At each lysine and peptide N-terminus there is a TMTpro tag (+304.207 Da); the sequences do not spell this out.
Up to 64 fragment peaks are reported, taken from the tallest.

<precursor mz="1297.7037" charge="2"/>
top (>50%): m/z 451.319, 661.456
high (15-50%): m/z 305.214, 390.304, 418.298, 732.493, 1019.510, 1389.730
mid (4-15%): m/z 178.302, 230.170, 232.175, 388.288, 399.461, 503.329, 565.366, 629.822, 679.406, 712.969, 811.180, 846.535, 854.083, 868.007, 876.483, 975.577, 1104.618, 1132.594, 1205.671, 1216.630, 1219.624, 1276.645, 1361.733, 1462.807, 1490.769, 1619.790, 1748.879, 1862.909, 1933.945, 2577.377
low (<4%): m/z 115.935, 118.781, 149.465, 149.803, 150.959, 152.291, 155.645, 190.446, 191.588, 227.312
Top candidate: IFNN(-nh3)GADLSGITEENAPLK (prob. 0.70)
Fragment ions: y1 = 451.319 | y3 = 661.456 | y4 = 732.493 | y5 = 846.535 | y6 = 975.577 | y7 = 1104.618 | y8 = 1205.671 | y11 = 1462.807 | b1 = 418.298 | b2 = 565.366 | b3 = 679.406 | b7 = 1019.510 | b8 = 1132.594 | b9 = 1219.624 | b10 = 1276.645 | b11 = 1389.730 | b12 = 1490.769 | b15 = 1862.909 | b16 = 1933.945 | a1 = 390.304 | a11 = 1361.733 | tag ion = 305.214

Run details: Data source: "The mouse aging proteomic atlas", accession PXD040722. Origin (species): Mus musculus. Sample details: strain: C57BL/6J; genotype: wild type; mixed in run: ages 6, 15, 24 and 30 months. Proteins were cut into peptides with trypsin. For these measurements the instrument was Orbitrap Fusion Lumos.